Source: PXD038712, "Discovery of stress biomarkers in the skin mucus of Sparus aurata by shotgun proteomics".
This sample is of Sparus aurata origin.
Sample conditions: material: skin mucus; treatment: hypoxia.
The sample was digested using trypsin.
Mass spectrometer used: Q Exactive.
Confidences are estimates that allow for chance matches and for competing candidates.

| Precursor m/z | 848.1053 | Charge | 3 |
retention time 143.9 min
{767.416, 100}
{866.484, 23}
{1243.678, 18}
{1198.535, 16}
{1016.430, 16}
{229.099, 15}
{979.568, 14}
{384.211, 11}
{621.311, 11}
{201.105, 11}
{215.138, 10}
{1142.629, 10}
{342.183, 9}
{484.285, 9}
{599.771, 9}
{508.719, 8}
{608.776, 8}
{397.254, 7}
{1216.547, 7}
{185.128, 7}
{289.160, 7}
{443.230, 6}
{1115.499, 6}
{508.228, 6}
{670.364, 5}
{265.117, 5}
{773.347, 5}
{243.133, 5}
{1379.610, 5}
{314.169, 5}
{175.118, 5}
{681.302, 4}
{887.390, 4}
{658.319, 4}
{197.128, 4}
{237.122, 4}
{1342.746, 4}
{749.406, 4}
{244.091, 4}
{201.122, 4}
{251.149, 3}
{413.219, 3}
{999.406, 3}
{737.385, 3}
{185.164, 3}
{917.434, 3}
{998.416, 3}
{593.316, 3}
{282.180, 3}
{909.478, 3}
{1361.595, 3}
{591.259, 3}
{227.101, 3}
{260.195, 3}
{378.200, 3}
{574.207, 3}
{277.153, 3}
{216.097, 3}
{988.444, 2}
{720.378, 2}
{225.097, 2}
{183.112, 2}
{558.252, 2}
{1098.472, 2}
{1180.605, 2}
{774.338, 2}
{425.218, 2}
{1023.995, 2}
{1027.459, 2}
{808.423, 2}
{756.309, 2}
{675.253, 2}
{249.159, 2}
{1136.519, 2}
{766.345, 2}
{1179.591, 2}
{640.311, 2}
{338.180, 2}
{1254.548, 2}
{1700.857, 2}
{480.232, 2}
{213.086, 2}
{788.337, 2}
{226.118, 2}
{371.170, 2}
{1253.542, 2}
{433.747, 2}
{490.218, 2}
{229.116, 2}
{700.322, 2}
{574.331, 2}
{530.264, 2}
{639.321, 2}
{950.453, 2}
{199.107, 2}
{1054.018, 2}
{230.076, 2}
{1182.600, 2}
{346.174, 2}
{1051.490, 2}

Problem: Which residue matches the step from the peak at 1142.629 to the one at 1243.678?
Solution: With a residue mass of 101.048, threonine (T) matches the gap of 101.049.

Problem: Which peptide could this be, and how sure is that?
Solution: {"AIPMLTSQDNEVTYLVPWSHLK": "secure"}

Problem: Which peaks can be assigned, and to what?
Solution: {"y2": 260.195, "y3": 397.254, "y4": 484.285, "y5": 670.364, "y6": 767.416, "y6 2+": 384.211, "y7": 866.484, "y7 2+": 433.747, "y8": 979.568, "y9": 1142.629, "y10": 1243.678, "y11": 1342.746, "y14": 1700.857, "y20 2+": 1179.591, "b2": 185.128, "b3": 282.180, "b4": 413.219, "y6-H2O": 749.406, "int(VT-H2O)": 183.112, "int(VP)": 197.128, "int(PM-CO)": 201.105, "int(VT)": 201.122, "int(LT)": 215.138, "int(SQ)": 216.097, "int(SH)": 225.097, "int(PM)": 229.099, "int(EV)": 229.116, "int(DN)": 230.076, "int(TY-CO)": 237.122, "int(QD)": 244.091, "int(YL-CO)": 249.159, "int(HL)": 251.149, "int(TY)": 265.117, "int(YL)": 277.153, "int(SHL)": 338.180, "int(IPM)": 342.183, "int(PWS)": 371.170, "int(TYL)": 378.200, "int(PMLT)": 443.230, "int(PWSH)": 508.228, "int(PMLTS)": 530.264, "int(PWSHL)": 621.311, "int(PMLTSQ)": 658.319}

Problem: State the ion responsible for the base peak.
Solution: The signal at m/z 767.416 is annotated y6: the last 6 residues (PWSHLK), charge 1+.

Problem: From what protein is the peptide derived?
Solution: Nipsnap homolog 3A (C. elegans) (NIPSNAP3B, A0A671TW62), residues 119 to 140.

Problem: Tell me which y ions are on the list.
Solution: y2, y3, y4, y5, y6, y7, y8, y9, y10, y11, y14 and y20.

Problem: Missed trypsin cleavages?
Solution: The peptide contains none.